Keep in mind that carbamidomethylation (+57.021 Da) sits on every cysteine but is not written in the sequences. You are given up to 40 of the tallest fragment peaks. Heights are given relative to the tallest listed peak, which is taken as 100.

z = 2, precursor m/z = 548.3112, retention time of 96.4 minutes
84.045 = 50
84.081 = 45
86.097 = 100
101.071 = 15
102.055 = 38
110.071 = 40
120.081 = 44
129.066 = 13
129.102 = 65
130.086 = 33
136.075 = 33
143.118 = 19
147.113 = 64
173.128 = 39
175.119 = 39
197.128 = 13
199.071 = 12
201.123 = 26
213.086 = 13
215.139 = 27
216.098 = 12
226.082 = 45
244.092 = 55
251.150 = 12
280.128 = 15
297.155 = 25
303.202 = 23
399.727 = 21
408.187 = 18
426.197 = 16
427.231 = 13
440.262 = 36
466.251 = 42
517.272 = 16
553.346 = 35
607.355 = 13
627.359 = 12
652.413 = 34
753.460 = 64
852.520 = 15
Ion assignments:
- y1+, 147.113
- y3+, 303.202
- y4+, 440.262
- y5+, 553.346
- y6+, 652.413
- y7+, 753.460
- b2+, 244.092
- y1-H2O+, 129.102
- y1-NH3+, 130.086
- b2-H2O+, 226.082
- b4-H2O+, 426.197
- b9-H2O++, 466.251
- a1+, 102.055
- a2+, 216.098
- internal VT-CO, 173.128
- internal VT, 201.123
- internal LH, 251.150
- Imm-E-H2O, 84.045
- Imm-K-NH3, 84.081
- Imm-L/I, 86.097
- Imm-H, 110.071
First choice: ENVTVLHGVK
Probability correct: 0.99
Theoretical neutral mass: 1094.6084 Da
Backbone bonds with an ion: 7 of 9
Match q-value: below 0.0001
Protein's organism: Danio rerio
Neutral mass: 1094.608 Da

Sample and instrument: The sample is from Danio rerio. Conditions of this sample: material: whole brain homogenate. Proteolytic enzyme: trypsin. MS instrument: Q Exactive.